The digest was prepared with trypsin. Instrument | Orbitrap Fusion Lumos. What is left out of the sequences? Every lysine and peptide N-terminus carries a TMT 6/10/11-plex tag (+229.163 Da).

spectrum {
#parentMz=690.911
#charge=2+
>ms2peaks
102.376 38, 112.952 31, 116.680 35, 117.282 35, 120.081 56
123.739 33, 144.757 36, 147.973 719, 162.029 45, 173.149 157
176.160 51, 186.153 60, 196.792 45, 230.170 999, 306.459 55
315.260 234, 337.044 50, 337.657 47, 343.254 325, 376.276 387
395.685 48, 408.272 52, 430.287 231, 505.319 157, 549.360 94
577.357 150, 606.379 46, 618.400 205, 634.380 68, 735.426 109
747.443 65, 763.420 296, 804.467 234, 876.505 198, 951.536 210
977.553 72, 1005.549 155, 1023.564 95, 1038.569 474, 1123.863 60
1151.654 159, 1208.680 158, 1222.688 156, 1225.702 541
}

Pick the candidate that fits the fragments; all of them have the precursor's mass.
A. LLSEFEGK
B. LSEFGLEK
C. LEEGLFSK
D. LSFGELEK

D, LSFGELEK.

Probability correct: 0.99
What each peak is:
376.276 → y1
505.319 → y2
618.400 → y3
747.443 → y4
804.467 → y5
951.536 → y6
1038.569 → y7
343.254 → b1
430.287 → b2
577.357 → b3
634.380 → b4
763.420 → b5
876.505 → b6
1005.549 → b7
315.260 → a1
549.360 → a3
606.379 → a4
735.426 → a5
977.553 → a7
120.081 → Imm-F
230.170 → intact tag